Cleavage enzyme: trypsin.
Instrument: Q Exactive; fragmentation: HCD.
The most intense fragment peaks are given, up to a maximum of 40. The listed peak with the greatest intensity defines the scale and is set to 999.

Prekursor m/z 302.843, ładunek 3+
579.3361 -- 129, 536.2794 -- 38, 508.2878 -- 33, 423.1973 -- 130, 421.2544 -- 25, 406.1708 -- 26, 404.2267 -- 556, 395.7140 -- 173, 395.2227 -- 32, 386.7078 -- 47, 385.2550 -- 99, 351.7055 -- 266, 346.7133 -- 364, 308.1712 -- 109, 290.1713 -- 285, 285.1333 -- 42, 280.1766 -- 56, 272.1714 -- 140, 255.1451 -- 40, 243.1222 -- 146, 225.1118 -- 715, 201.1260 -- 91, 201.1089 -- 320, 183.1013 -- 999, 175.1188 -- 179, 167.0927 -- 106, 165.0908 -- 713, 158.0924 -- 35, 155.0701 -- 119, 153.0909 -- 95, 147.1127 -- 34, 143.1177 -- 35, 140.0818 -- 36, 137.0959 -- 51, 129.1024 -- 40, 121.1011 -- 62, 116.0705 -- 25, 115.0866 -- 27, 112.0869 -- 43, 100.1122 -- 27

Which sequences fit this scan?
VDLH[Carbamidomethyl]LPR (fairly high, 90%)

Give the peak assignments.
ion	m/z
Imm-R-NH3	112.0869
y(1)-NH3+	158.0924
y(1)+	175.1188
y(2)-NH3+	255.1451
y(2)+	272.1714
y(4)++	290.1713
y(5)++	346.7133
y(3)+	385.2550
y(6)-H2O++	395.2227
y(6)-NH3++	395.7140
y(6)++	404.2267
int LH[Carbamidomethyl]L	421.2544
int DLH[Carbamidomethyl]	423.1973
int DLH[Carbamidomethyl]L	536.2794
y(4)+	579.3361

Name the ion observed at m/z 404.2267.
m/z 404.2267 is labelled y(6)++, which refers to the last 6 residues (DLHLPR), charge 2+.

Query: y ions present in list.
y1, y2, y3, y4, y5 and y6.